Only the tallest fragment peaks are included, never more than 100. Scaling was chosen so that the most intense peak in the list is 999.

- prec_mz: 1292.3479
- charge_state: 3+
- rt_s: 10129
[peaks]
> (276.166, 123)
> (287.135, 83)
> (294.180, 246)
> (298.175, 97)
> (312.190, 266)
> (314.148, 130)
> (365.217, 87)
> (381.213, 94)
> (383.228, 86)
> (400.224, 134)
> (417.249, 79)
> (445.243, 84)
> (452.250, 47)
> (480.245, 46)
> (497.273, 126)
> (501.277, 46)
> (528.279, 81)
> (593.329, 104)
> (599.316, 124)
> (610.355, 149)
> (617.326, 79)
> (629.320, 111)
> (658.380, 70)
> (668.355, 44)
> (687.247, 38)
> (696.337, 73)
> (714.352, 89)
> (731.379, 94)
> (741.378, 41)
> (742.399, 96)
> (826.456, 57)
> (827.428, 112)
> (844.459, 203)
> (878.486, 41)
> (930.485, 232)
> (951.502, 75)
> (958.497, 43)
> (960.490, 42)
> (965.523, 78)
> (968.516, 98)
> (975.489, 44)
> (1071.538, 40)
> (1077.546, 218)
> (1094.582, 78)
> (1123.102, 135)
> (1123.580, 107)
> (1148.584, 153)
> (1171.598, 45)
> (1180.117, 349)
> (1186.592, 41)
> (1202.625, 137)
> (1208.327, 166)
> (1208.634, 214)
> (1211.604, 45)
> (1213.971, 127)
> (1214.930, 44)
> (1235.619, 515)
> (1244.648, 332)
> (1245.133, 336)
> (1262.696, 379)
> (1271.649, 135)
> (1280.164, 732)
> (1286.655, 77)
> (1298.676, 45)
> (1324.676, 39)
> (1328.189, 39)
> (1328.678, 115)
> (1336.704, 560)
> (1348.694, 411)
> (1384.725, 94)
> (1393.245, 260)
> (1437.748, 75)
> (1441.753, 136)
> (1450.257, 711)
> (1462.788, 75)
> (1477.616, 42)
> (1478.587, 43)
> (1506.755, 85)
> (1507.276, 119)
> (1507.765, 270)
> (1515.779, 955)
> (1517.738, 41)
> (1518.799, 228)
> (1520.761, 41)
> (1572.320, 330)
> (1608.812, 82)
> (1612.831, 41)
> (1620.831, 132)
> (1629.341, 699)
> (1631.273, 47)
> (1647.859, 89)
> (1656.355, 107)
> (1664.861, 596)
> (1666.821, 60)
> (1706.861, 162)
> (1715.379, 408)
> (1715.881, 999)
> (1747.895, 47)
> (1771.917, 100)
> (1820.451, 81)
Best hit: FSPLTANLMNLLAENGRLGNTQGIISAFSTIMSVHR with an M+1 precursor
Certainty: near certain, 99%
Elemental formula: C169H277N49O51S2; Calculated mass: 3873.0029 Da; Bond coverage: 24 of 35; From protein: ATP synthase peripheral stalk subunit OSCP, mitochondrial (Atp5po, Q9DB20); Measured neutral mass: 3874.022 Da (M+1 peak); Residues whose order the peaks leave open: F1-S2, R17-N20, T21-Q22, G23-I24, S29-T30, M32-R36
Peak identities:
ion	m/z
y32^2+ isotope	1715.881
b14	1515.779
y24^2+	1280.164
y27^2+	1450.257
y30^2+	1629.341
y31^2+	1664.861
y25^2+	1336.704
y11	1235.619
y12	1348.694
y32^2+	1715.379
y22^2+	1180.117
y23^2+	1244.648
y29^2+	1572.320
b29-NH3^2+	1507.765
int. PLT	312.190
y26^2+	1393.245
int. PLT-H2O	294.180
y8	930.485
y14	1518.799
y9	1077.546
b8	844.459
y32-NH3^2+	1706.861
y10	1148.584
int. PLTANL	610.355
b11	1202.625
y27-NH3^2+	1441.753
y24-NH3^2+	1271.649
y21^2+	1123.102
y30-NH3^2+	1620.831
b3-H2O	314.148
y34^3+	1213.971
int. PLTAN	497.273
b6-H2O	599.316
b29-H2O^2+	1507.276
b8-NH3	827.428
y5	629.320
y31-NH3^2+	1656.355
y33^2+	1771.917
int. SPL	298.175
y6	742.399
b7	731.379
y26-NH3^2+	1384.725
b7-NH3	714.352
int. PLTA	383.228
y28-H2O^2+	1506.755
b4	445.243
int. TAN	287.135
b5-H2O	528.279
y34^2+	1820.451
b6	617.326
a4	417.249
y20^2+	1094.582
b8-H2O	826.456
y16	1747.895
b12-NH3	1298.676
y22-NH3^2+	1171.598
b9	975.489
b10-H2O	1071.538
y25-NH3^2+	1328.189

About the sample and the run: Source organism: Mus musculus. Sample details: genotype: wild type. Digestion protease: trypsin. MS instrument: Q Exactive Plus | fragmentation: HCD.